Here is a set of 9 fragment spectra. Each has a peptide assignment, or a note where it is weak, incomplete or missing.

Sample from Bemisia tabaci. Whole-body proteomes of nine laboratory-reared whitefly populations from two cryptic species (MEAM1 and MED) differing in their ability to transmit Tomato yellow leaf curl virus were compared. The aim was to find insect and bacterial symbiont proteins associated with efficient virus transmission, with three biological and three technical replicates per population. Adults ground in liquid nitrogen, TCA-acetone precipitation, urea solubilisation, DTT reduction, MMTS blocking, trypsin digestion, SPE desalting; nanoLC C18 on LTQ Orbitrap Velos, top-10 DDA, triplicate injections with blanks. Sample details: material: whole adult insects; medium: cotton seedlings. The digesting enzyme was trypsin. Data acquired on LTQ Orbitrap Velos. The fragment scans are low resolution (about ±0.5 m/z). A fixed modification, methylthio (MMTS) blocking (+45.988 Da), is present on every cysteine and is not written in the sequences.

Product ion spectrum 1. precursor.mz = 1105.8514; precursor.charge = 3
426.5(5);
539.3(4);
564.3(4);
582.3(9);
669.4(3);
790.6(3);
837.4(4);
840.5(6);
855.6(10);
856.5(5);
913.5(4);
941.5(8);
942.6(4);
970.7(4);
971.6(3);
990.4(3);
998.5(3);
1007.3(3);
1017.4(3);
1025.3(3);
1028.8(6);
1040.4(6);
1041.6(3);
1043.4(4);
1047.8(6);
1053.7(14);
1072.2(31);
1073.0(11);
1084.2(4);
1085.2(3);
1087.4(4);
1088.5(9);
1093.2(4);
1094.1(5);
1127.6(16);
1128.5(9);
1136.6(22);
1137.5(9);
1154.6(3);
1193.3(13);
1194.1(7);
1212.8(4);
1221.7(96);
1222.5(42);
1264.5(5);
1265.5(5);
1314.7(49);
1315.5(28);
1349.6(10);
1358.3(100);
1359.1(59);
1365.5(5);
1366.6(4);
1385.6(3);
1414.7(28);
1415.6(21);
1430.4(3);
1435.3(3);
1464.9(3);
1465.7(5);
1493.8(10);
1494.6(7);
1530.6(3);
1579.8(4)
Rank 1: unknown

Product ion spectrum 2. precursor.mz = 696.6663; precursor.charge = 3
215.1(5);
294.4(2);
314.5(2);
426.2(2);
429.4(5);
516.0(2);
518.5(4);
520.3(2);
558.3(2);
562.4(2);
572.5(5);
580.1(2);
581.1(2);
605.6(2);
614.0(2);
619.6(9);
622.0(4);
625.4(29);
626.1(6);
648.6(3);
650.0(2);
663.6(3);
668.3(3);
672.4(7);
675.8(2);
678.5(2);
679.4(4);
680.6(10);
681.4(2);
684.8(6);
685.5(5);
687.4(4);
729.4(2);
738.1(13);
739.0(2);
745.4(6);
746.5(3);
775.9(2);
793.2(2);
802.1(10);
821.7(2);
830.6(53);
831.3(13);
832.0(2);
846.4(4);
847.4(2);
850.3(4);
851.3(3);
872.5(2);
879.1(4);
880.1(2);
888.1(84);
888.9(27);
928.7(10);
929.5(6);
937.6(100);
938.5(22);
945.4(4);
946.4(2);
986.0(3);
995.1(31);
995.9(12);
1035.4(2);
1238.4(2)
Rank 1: no confident match

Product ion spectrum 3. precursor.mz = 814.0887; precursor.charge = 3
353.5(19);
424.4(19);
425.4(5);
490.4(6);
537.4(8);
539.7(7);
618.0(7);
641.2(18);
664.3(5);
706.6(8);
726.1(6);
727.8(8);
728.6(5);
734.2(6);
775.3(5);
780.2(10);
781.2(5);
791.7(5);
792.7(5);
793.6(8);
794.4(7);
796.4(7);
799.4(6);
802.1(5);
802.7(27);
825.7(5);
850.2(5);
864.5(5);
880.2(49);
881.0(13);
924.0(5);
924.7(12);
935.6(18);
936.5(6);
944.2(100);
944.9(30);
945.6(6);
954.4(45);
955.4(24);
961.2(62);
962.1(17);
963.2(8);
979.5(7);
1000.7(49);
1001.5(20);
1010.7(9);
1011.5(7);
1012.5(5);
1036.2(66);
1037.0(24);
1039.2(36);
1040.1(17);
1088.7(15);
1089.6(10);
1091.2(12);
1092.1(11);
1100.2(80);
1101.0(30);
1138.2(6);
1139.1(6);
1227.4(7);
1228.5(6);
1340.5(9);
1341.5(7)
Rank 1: QLQALQEAFSELKPLVCYSVK
Estimated confidence: high, 90%
Could also be: -
Modified residues: only the fixed ones
Theoretical neutral mass: 2439.2542 Da
Cleavages seen: 9 of 20
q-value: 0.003
Peak annotations:
y8	954.4
y12++	706.6
y13++	780.2
y15++	880.2
y16++	944.2
y17++	1000.7
y18++	1036.2
y19++	1100.2
b14++	792.7
y19-H2O++	1091.2
b6-H2O	664.3
b7-NH3	794.4
b8-H2O	864.5
y8 isotope	955.4

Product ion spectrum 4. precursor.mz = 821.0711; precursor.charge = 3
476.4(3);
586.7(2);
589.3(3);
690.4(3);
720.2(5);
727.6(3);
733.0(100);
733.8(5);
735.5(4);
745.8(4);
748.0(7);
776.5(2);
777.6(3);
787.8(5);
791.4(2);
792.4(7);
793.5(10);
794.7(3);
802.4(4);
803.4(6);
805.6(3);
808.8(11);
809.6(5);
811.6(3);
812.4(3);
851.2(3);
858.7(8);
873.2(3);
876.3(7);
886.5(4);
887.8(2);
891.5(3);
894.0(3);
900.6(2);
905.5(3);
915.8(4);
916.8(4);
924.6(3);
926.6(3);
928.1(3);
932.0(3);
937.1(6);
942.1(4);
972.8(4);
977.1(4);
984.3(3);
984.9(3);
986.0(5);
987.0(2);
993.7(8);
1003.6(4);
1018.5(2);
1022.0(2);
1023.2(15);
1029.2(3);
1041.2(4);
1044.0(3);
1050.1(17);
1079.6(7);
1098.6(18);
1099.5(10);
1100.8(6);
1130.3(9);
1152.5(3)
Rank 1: GDYSQALKDAFLEFDATLITDK
Estimated confidence: moderate, 75%
Could also be: -
Peak annotations:
y5	589.3
y6	690.4
y9	1023.2
b7	735.5
b14++	793.5
b18++	993.7
b19++	1050.1

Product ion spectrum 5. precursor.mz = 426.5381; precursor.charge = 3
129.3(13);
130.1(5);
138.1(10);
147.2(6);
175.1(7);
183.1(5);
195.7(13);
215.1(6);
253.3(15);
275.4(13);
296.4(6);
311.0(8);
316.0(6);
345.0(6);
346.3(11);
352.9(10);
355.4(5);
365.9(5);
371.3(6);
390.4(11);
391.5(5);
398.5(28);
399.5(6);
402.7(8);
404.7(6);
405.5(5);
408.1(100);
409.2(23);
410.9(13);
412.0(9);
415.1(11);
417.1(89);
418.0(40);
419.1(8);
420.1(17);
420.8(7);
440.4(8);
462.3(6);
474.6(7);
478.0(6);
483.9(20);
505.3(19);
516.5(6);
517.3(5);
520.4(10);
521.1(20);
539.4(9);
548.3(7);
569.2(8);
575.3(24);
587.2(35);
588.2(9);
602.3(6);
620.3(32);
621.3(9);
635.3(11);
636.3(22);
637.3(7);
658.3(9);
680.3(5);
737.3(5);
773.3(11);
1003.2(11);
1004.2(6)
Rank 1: YELVPGNDNEK
Estimated confidence: low, 60%
Could also be: -
Peak annotations:
y1	147.2
y3	390.4
y3++	195.7
b5	602.3
y4++ or b4++	253.3
y4 or b4	505.3
y7 or b7	773.3
prec-H2O+++	420.8

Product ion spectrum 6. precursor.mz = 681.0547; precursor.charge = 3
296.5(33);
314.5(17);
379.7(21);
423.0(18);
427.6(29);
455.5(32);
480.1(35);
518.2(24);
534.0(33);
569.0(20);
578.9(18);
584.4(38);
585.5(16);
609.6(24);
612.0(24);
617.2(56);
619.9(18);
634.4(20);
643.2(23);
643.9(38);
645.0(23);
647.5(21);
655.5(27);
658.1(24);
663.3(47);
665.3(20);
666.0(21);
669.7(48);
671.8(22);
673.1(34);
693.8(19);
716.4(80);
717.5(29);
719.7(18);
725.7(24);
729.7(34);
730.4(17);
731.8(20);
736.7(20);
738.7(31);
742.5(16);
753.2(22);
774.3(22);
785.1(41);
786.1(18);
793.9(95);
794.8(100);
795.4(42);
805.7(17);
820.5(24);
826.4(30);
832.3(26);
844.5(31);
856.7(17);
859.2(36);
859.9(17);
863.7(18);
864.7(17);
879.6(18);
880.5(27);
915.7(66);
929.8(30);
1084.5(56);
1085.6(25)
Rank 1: none found

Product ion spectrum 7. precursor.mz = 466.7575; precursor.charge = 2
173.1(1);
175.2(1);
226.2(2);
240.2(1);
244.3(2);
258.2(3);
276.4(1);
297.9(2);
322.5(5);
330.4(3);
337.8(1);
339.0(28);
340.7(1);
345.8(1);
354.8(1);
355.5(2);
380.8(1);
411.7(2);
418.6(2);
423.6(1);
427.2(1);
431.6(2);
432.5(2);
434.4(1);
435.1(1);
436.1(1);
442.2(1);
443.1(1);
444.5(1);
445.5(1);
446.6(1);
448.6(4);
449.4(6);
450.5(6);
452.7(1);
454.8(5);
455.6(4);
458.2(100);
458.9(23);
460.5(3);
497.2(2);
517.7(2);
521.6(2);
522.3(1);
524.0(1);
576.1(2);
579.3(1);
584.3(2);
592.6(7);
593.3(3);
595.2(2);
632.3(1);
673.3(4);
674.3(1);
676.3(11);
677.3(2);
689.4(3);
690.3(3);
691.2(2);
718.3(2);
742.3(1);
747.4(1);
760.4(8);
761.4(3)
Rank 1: ATAGSIVADK
Estimated confidence: very low, 30%
Could also be: -
Peak annotations:
y7	689.4
y8	760.4
prec-H2O++	458.2
y8 isotope	761.4

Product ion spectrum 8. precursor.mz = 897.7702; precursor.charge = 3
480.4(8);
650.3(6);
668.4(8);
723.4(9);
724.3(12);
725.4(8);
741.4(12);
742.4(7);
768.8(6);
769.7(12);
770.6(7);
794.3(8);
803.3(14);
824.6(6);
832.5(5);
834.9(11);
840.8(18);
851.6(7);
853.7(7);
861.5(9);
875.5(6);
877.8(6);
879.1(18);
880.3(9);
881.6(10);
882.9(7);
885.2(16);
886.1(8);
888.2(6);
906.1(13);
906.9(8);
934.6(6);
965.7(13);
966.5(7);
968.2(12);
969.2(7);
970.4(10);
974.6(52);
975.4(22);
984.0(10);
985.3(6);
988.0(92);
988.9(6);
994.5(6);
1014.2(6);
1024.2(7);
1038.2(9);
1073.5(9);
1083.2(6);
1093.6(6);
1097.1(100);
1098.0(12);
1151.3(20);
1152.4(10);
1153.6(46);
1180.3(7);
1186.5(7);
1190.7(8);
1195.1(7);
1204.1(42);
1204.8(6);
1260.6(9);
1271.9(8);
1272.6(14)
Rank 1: none found

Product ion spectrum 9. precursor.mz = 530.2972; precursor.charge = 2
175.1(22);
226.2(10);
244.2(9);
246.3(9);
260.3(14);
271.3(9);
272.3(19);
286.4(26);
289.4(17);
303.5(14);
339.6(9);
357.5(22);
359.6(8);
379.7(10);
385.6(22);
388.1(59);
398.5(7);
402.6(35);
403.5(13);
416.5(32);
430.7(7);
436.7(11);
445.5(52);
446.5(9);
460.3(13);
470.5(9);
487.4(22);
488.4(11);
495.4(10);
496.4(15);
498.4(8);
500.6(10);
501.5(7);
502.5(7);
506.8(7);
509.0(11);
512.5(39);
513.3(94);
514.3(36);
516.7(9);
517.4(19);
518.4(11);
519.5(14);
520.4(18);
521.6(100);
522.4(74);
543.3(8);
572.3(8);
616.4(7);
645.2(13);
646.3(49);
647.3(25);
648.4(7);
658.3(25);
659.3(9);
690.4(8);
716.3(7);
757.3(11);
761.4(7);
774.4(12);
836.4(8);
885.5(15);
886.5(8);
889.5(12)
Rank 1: GLDKEDVKR
Estimated confidence: high, 90%
Could also be: -
Modified residues: none
Theoretical neutral mass: 1058.5720 Da
Cleavages seen: 7 of 8
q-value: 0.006
Peak annotations:
y1	175.1
y4	517.4
y5	646.3
y6	774.4
y6++	388.1
y7	889.5
y7++	445.5
b5	543.3
b6	658.3
b7	757.3
b8	885.5
prec-H2O++	521.6
y5 isotope	647.3
b6 isotope	659.3
b8 isotope	886.5